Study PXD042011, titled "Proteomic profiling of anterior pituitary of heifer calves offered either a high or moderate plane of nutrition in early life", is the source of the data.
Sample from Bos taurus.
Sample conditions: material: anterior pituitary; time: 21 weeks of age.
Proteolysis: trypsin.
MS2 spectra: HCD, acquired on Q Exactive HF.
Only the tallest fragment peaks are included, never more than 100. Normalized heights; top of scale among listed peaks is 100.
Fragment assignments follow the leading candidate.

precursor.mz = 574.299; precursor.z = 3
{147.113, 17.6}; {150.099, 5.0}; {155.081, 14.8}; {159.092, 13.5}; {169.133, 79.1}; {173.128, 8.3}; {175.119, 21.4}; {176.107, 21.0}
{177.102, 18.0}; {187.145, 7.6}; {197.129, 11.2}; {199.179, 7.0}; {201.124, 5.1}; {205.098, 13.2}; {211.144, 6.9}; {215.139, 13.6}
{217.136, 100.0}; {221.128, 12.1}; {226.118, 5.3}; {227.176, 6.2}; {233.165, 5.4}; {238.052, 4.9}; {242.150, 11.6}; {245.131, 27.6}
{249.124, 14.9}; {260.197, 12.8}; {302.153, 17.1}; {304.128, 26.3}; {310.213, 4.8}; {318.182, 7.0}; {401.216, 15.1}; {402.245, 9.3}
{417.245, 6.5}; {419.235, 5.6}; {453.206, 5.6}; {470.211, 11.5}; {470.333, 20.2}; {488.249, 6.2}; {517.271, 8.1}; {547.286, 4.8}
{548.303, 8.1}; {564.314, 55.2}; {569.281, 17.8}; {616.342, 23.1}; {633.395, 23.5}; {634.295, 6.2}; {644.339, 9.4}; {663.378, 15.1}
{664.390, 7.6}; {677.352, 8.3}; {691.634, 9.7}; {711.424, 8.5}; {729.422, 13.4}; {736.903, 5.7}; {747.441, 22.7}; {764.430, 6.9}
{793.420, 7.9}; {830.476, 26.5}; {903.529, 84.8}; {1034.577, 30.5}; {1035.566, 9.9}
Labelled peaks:
y1 +R: 175.12
y3 +IE: 417.25
y4 +F: 564.31
y5 +V: 663.38
y6 +T: 764.43
b2 +GF: 205.10
b4 +HQ: 470.21
b5 +V: 569.28
y4-NH3: 547.29
a2: 177.10
Sequence: GFHQVPFGSTVFIER
Est. probability: 99%
Lower-ranked matches: none found
Mods: none | Chemical formula: C81H117N21O21 | Monoisotopic mass: 1719.8733 Da | Share of listed intensity explained: 17% | Bond coverage: 8 of 14 | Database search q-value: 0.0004 | Protein's organism: Bos taurus | Observed mass: 1719.875 Da
Another precursor seems to contribute: GFITIVDVQR [z=2] - b3 318.18, y3 402.25, y4 517.27, y5 616.34, y6 729.42, y7 830.48